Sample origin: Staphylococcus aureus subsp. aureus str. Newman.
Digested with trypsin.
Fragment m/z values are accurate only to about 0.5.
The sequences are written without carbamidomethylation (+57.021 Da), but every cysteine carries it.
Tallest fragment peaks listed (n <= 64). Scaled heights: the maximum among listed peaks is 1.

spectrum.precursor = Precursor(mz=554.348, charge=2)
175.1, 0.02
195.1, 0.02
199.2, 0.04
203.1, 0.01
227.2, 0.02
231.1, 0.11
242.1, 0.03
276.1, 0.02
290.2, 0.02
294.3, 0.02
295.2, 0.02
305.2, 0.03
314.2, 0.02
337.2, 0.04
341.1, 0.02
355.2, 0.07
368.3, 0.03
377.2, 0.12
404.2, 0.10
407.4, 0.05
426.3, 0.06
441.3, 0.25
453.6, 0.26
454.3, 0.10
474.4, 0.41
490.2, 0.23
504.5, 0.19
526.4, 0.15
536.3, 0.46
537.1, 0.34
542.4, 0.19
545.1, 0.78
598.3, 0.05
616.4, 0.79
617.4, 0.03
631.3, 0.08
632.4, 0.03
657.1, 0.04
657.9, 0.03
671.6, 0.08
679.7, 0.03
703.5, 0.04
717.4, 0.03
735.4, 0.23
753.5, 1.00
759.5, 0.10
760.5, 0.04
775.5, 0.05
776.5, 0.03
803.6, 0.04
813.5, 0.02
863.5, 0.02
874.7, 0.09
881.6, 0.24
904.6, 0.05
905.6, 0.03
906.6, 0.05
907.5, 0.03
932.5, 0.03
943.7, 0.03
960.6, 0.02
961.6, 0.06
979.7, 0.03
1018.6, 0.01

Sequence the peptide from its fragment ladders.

In neutral form, the 2+ precursor at m/z 554.348 has a mass of 1106.681 Da.

y series, C-terminal end first, starting from the mass of water plus a proton (19.018):
y? 305.2: +286.2 = a gap, not read here
y? 616.4: +311.2 = a gap, not read here
y? 753.5: +137.1 = H
y? 881.6: +128.1 = K/Q
From: last y ion; to: whole peptide (MH+); difference: 226.1 = tentatively E + P, or L/I + L/I, order unknown

Start at 1.007 (a proton) and follow the b series from the N-terminus:
b2 227.2: +226.2 = tentatively E + P, or L/I + L/I, order unknown
b3 355.2: +128.0 = K/Q
b? 803.6: +448.4 = a gap, not read here
b? 874.7: +71.1 = A
b? 961.6: +86.9 = S
MH+ less water exceeds the last b ion by 128.1, corresponding to K/Q

Result: {226.2}(K/Q)H{311.2}AS(K/Q), incomplete where a mass is shown.

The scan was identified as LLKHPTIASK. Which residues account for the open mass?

LL weighs 226.168, for the gap of 226.2.
PTI weighs 311.185, for the gap of 311.2.
Calculated mass 1106.681 Da; observed 1106.681 Da.

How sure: 0.99
Assignments:
m/z 305.2: y3
m/z 616.4: y6
m/z 753.5: y7
m/z 377.2: y7^2+
m/z 881.6: y8
m/z 441.3: y8^2+
m/z 227.2: b2
m/z 355.2: b3
m/z 803.6: b7
m/z 874.7: b8
m/z 961.6: b9
m/z 735.4: y7-H2O
m/z 863.5: y8-H2O
m/z 337.2: b3-H2O
m/z 474.4: b4-H2O
m/z 943.7: b9-H2O
m/z 199.2: a2
m/z 545.1: precursor-H2O^2+
m/z 617.4: y6 iso1